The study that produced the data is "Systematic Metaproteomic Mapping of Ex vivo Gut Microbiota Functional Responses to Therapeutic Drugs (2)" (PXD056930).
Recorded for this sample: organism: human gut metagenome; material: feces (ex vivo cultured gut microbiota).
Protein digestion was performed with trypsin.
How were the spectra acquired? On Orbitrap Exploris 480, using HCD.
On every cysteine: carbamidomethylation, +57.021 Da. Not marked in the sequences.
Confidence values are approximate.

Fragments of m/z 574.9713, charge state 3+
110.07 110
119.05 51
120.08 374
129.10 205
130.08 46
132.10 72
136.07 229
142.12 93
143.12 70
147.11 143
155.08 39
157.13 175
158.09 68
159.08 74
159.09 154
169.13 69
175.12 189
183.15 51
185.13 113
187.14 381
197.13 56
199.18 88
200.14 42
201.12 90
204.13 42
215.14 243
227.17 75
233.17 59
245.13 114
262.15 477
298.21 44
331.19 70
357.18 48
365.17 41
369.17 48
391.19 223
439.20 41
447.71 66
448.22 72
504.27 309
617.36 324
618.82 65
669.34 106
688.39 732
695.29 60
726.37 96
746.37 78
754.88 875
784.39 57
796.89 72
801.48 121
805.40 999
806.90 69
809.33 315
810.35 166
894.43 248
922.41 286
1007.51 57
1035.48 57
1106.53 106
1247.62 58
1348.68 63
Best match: ITGNTGENLLALLESR, carrying a sodium ion in place of a proton (+21.982 Da) at an undetermined site 90%
Precursor neutral mass: 1721.892 Da
Ion assignments: y1+ +R (175.12) | y2+ +S (262.15) | y3+ +E (391.19) | y4+ +L (504.27) | y5+ +L (617.36) | y6+ +A (688.39) | y7+ +L (801.48) | y11++ (618.82) | y12++ +T (669.34) | y13++ +N (726.37) | y14++ +G (754.88) | y15++ +T (805.40) | b2+ +IT (215.14) | b7+ (695.29) | b8+ +N (809.33) | b9+ +L (922.41) | b11+ +LA (1106.53) | y1-NH3+ (158.09) | y2-NH3+ (245.13) | y14-NH3++ (746.37) | y15-NH3++ (796.89) | b2-H2O+ (197.13) | b4-NH3+ (369.17) | a2+ (187.14) | a9+ (894.43) | LA-CO internal (157.13) | TG internal (159.08) | LA internal (185.13) | LL-CO internal (199.18) | LL internal (227.17)